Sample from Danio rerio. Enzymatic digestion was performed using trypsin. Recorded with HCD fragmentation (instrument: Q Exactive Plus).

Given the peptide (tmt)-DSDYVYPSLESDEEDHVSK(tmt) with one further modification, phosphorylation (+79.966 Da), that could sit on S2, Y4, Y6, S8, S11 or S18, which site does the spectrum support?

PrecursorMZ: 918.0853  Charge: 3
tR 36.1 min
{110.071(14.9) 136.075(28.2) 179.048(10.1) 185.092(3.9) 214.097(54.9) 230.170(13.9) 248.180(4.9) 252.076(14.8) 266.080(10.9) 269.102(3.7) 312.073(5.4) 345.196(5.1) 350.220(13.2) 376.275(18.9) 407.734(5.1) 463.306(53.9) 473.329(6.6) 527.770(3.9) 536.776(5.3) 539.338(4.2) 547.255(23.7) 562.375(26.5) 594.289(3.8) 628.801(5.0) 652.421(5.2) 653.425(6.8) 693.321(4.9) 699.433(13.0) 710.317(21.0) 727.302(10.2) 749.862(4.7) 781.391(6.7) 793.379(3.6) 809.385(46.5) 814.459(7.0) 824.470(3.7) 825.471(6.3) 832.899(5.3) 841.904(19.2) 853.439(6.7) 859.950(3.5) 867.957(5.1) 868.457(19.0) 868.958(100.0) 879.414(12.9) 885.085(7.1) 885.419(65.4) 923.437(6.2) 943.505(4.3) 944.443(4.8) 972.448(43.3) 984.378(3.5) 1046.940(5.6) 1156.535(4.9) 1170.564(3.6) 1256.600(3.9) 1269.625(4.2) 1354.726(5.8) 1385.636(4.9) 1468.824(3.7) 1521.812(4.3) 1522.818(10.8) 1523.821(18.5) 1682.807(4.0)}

So it is S11: (tmt)-DSDYVYPSLES(ph)DEEDHVSK(tmt). b8 at 1156.535 and b9 at 1269.625 will fit S11 but will not fit S8. The signal assigned to b6 at 972.448, b8 at 1156.535 and b9 at 1269.625 is compatible with S11 and not with Y6. Ion(s) b4 at 710.317, b5 at 809.385 and b6 at 972.448: match for S11, no match for Y4.

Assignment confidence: near certain
Peaks accounted for: precursor-H3PO4^3+ 885.419 | y2 463.306 | b5 809.385 | b6 972.448 | imm Y 136.075 | y3 562.375 | b3 547.255 | b4 710.317 | y13-H3PO4^2+ 841.904 | y1 376.275 | imm H 110.071 | tag ion 230.170 | y4^2+ 350.220 | y4 699.433 | y5 814.459 | a5 781.391 | y14-H3PO4^2+ 923.437 | b16-H3PO4^2+ 1046.940 | y7^2+ 536.776 | y5^2+ 407.734 | b1 345.196 | y9-H3PO4^2+ 628.801 | b8 1156.535 | y10-H3PO4^2+ 693.321 | y10-H3PO4 1385.636 | y11-H3PO4^2+ 749.862 | y6 943.505 | b9 1269.625 | y13-H3PO4 1682.807 | int PS 185.092 | y7-H2O^2+ 527.770 | y9-H3PO4 1256.600 | y8^2+ 594.289 | y12-H3PO4^2+ 793.379